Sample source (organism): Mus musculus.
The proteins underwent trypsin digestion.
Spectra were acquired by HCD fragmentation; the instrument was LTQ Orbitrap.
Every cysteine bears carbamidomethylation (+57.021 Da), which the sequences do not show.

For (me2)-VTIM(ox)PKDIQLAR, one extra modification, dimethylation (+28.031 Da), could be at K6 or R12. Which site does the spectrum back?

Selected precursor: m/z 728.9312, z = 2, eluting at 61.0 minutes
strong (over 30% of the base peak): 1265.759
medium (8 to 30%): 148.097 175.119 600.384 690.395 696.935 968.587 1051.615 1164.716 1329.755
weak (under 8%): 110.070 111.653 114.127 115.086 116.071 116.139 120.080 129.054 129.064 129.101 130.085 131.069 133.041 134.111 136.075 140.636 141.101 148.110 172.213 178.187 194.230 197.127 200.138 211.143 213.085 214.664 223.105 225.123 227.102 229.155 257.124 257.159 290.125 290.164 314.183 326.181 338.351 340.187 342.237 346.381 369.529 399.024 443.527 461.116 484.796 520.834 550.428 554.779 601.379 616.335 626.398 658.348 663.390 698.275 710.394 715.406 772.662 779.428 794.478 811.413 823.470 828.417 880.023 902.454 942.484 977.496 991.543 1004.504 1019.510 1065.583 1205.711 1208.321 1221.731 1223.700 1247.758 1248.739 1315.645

The ion evidence from y1 at 175.119, y5 at 600.384 and y6 at 715.406 matches a modified K6 and not a modification on R12. The modified site is K6, giving (me2)-VTIM(ox)PK(me2)DIQLAR.

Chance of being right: 90%
Assignments:
* 1265.76 = y11-CH4SO
* 600.38 = y5
* 175.12 = y1
* 696.94 = precursor-CH4SO++
* 968.59 = y8
* 1329.76 = y11
* 1164.72 = y10-CH4SO
* 342.24 = b3
* 484.80 = y8++
* 229.16 = b2
* 715.41 = y6
* 211.14 = b2-H2O